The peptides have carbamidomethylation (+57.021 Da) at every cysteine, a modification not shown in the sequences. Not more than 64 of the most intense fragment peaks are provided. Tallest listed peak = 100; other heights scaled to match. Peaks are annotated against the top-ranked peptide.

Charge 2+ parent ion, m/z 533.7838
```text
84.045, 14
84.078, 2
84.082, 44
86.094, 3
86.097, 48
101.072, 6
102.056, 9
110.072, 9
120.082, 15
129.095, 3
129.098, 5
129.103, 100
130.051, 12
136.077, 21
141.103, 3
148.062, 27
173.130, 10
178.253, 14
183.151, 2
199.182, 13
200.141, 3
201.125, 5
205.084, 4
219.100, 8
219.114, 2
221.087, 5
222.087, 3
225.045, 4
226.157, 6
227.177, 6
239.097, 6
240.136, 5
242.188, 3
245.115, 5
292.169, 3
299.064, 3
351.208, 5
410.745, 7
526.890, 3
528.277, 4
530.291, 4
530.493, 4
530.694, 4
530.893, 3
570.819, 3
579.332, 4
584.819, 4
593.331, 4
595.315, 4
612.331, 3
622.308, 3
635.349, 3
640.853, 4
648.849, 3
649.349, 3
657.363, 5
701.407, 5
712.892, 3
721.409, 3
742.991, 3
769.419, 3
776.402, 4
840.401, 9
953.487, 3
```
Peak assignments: 86.097 -> L/I immonium; 84.082 -> K-NH3 immonium; 148.062 -> y1; 120.082 -> F immonium; 84.045 -> E-H2O immonium; 199.182 -> a2; 130.051 -> y1-H2O; 102.056 -> E immonium; 840.401 -> y7; 219.100 -> y2; 101.072 -> Q immonium; 227.177 -> b2; 351.208 -> b6(2+); 701.407 -> b6; 776.402 -> y7-CH4SO; 953.487 -> y8
Proposed sequence: ILKAQM(+15.99)FAE, 98%
Chemical formula: C48H79N11O14S; Theoretical neutral mass: 1065.5529 Da; Precursor error: +0.2 ppm; Explained intensity: 42%; Cleavages seen: 5 of 8; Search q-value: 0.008; Protein match: Probable ATP-dependent RNA helicase DDX27 (DDX27, Q96GQ7); Position in protein: 673-681; Protein's organism: Homo sapiens; Neutral mass: 1065.553 Da

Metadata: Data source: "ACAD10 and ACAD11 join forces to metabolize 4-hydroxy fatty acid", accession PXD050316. Biological source: Homo sapiens. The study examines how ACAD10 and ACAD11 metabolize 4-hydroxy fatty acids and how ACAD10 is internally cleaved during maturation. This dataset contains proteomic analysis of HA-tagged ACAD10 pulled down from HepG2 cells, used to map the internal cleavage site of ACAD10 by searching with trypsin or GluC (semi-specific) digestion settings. Sample conditions: material: cell lysate affinity pull-down; extract: anti-HA pull-down. The enzyme used for digestion was Glu-C. Instrument: Orbitrap Fusion Lumos (fragmentation by HCD).